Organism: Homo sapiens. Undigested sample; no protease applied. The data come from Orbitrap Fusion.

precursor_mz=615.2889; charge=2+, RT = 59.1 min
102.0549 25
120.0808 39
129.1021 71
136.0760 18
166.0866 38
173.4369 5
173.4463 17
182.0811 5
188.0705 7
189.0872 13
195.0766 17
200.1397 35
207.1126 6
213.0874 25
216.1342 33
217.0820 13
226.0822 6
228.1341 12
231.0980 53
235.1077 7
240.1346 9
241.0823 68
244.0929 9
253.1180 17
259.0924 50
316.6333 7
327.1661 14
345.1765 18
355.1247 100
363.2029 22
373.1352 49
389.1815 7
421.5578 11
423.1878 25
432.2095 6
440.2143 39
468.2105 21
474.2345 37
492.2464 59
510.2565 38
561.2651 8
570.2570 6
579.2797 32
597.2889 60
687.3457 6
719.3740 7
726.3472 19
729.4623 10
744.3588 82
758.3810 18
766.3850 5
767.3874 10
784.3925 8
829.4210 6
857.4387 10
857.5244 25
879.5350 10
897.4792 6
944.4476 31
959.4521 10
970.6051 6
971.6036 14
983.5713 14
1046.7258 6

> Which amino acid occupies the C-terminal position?
Residue: phenylalanine (F).

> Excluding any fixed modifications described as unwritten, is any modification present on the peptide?
None.

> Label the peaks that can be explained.
m/z 102.05: a1
m/z 120.08: immonium F
m/z 166.09: y1
m/z 189.09: internal ES-28
m/z 200.14: internal NI-28
m/z 216.13: internal SK
m/z 217.08: internal ES
m/z 226.08: internal EN-18
m/z 228.13: internal NI
m/z 231.10: a2
m/z 235.11: y2-18
m/z 241.08: b2-18
m/z 244.09: internal EN
m/z 253.12: y2
m/z 259.09: b2
m/z 327.17: internal SKE-18
m/z 345.18: internal SKE
m/z 355.12: b3-18
m/z 363.20: internal FSK
m/z 373.14: b3
m/z 432.21: internal SKES
m/z 468.21: b4-18
m/z 492.25: y4-18
m/z 510.26: y4
m/z 579.28: y5-18
m/z 597.29: y5
m/z 726.35: y6-18
m/z 744.36: y6
m/z 857.44: y7
m/z 959.45: b8-18

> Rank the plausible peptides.
EENIFSKESF (99%)
Probable second peptide in the scan: EEIQQRLLTV (2+), giving y6 729.46, b6 784.39, y7 857.52, b7 897.48, y8 970.61